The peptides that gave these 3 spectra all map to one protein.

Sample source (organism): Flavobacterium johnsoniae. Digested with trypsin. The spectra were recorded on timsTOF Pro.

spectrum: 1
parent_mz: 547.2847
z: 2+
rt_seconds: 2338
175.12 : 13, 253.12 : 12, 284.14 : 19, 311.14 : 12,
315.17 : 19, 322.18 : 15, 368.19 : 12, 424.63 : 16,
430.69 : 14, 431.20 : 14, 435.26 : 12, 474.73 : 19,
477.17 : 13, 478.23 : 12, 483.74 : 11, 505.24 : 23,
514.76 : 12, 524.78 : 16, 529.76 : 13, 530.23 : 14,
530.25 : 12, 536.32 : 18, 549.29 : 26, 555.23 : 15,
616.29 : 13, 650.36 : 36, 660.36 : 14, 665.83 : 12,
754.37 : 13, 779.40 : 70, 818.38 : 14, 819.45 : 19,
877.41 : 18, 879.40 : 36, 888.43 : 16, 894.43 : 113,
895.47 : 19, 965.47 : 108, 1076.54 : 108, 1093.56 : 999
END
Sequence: KADENTIFR
Confidence: very strong, 99%
Peaks accounted for: y1 175.12, b3 315.17, y2 322.18, y3 435.26, y8-NH3++ 474.73, y4 536.32, y5 650.36, b7-H2O 754.37, y6 779.40, y7-NH3 877.41, y7 894.43, y8 965.47, precursor 1093.56

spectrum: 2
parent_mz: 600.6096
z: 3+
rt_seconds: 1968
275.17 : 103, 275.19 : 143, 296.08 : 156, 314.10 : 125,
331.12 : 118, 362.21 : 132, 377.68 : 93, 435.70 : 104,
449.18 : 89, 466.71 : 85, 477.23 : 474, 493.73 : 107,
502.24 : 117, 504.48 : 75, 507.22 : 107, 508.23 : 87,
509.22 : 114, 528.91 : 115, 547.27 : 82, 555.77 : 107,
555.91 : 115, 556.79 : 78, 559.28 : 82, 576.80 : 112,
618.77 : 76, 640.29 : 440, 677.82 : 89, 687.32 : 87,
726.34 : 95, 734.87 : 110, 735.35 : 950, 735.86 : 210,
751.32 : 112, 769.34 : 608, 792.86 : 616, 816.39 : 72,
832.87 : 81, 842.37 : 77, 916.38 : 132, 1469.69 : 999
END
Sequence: TNDPFDKNVQ[Deamidated]YDSAGK
Confidence: very strong, 98%
Peaks accounted for: y3 275.17, b3-NH3 314.10, b3 331.12, y4 362.21, b8++ 466.71, y5 477.23, y14+++ 528.91, y10++ 555.77, y6 640.29, y12-H2O++ 677.82, y13-H2O++ 726.34, y13++ 735.35, y7-H2O 751.32, y7 769.34, y14++ 792.86, y13 1469.69

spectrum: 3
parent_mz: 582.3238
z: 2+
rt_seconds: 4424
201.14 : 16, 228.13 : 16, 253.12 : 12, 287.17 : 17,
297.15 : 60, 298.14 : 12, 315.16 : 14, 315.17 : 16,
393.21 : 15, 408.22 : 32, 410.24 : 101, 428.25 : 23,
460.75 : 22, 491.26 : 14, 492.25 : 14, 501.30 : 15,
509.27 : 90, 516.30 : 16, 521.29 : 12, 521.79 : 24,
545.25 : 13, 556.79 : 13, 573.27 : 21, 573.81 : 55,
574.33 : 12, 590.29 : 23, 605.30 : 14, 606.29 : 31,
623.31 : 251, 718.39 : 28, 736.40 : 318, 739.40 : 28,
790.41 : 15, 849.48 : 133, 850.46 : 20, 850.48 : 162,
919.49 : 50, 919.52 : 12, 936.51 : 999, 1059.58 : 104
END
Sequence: NISLLNTNFK
Confidence: very strong, 99%
Peaks accounted for: b2 228.13, a3 287.17, b3-H2O 297.15, b3-NH3 298.14, b3 315.17, y3 408.22, b4-H2O 410.24, b4 428.25, y4-H2O 491.26, y4-NH3 492.25, y4 509.27, y9-H2O++ 516.30, precursor-NH3++ 573.81, y5-H2O 605.30, y5-NH3 606.29, y5 623.31, y6-H2O 718.39, y6 736.40, b7-NH3 739.40, y7 849.48, y8-NH3 919.49, y8 936.51

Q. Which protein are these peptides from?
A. Outer membrane receptor for ferrienterochelin and colicins (SAMN05444388_108106, A0A1M5RDD6).

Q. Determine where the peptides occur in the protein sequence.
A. NISLLNTNFK (36-45), KADENTIFR (470-478), TNDPFDKNVQYDSAGK (699-714).

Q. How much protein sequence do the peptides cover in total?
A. They account for 35 of the protein's 750 residues (5%).